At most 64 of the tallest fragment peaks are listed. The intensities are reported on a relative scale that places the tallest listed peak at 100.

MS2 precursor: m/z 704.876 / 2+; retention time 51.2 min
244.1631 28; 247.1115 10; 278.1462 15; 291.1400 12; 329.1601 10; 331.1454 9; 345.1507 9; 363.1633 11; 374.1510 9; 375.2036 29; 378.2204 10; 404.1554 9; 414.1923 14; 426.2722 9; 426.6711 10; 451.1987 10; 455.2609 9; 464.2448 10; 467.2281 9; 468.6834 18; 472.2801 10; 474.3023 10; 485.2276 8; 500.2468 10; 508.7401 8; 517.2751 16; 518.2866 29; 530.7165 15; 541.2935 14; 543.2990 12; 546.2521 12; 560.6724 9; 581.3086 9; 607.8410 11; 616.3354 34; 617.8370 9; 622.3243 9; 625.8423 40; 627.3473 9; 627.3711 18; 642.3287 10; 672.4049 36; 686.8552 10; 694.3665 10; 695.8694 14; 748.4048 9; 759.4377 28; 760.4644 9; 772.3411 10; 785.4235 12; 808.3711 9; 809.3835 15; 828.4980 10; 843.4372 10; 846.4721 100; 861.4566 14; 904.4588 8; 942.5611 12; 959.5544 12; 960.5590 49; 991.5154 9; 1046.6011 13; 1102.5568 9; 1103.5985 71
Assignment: SAFGSLSSALLMPK (99%)
Monoisotopic mass: 1407.7432 Da | Bonds covered: 10 of 13 | Protein match: Pole-organizing protein popZ (popZ, A0A0H3C7Y4) | Residues: 118-131 | Measured neutral mass: 1407.737 Da | Stretches of unproven order: S1-A2, P13-K14
Peak labels:
244.1631 28 <y2>; 247.1115 10 <?>; 278.1462 15 <a3>; 291.1400 12 <?>; 329.1601 10 <?>; 331.1454 9 <?>; 345.1507 9 <b4-H2O>; 363.1633 11 <b4>; 374.1510 9 <?>; 375.2036 29 <y3>; 378.2204 10 <?>; 404.1554 9 <?>; 414.1923 14 <?>; 426.2722 9 <?>; 426.6711 10 <?>; 451.1987 10 <?>; 455.2609 9 <?>; 464.2448 10 <?>; 467.2281 9 <?>; 468.6834 18 <?>; 472.2801 10 <?>; 474.3023 10 <?>; 485.2276 8 <?>; 500.2468 10 <?>; 508.7401 8 <?>; 517.2751 16 <?>; 518.2866 29 <?>; 530.7165 15 <?>; 541.2935 14 <?>; 543.2990 12 <y11-H2O++>; 546.2521 12 <?>; 560.6724 9 <?>; 581.3086 9 <?>; 607.8410 11 <?>; 616.3354 34 <?>; 617.8370 9 <?>; 622.3243 9 <?>; 625.8423 40 <y12++>; 627.3473 9 <?>; 627.3711 18 <?>; 642.3287 10 <?>; 672.4049 36 <y6>; 686.8552 10 <?>; 694.3665 10 <?>; 695.8694 14 <prec-H2O++>; 748.4048 9 <?>; 759.4377 28 <y7>; 760.4644 9 <?>; 772.3411 10 <?>; 785.4235 12 <?>; 808.3711 9 <b9>; 809.3835 15 <?>; 828.4980 10 <?>; 843.4372 10 <?>; 846.4721 100 <y8>; 861.4566 14 <?>; 904.4588 8 <?>; 942.5611 12 <?>; 959.5544 12 <y9>; 960.5590 49 <?>; 991.5154 9 <?>; 1046.6011 13 <y10>; 1102.5568 9 <?>; 1103.5985 71 <y11>

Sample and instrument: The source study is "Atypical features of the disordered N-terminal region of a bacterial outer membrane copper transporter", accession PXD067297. Source organism: Caulobacter vibrioides NA1000. Protease: trypsin. Which instrument? timsTOF Pro.